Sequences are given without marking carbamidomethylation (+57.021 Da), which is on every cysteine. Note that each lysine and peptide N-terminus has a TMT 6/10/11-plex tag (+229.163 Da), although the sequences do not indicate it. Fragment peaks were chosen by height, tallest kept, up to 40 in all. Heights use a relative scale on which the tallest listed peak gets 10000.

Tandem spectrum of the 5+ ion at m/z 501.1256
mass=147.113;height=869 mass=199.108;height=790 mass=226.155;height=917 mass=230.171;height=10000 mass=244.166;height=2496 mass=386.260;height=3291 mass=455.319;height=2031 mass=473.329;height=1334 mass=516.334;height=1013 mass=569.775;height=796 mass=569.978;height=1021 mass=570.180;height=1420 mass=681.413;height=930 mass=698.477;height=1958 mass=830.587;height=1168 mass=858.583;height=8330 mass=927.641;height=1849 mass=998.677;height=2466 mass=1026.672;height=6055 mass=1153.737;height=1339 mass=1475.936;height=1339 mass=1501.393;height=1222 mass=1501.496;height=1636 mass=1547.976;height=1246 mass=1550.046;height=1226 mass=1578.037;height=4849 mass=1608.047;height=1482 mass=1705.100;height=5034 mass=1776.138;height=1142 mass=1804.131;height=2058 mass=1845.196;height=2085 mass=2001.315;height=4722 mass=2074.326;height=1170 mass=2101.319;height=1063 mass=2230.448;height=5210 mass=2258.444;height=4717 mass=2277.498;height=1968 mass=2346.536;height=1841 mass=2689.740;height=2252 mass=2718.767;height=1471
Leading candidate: LLILLLGSWALFFRRPK [low, 60%]
Measured neutral mass: 2500.592 Da
Peak identities: whole tag (230.171), y2-18 (455.319), y2 (473.329)

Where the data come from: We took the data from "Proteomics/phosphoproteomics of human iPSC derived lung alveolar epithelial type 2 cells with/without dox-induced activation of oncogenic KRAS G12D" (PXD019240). Species: Homo sapiens. Sample details: strain: iPSC line with NKX2-1 GFP and SFTPC tdTomato reporters; material: iPSC-derived alveolar epithelial type 2 cells; genotype: doxycycline-inducible KRAS G12D in AAVS1; extract: phosphopeptide enrichment; tmt mix: doxycycline vs vehicle. The protease used was trypsin. Instrument: Q Exactive HF-X. Multiply charged fragments may be listed at their singly charged m/z, since the data were charge-deconvoluted.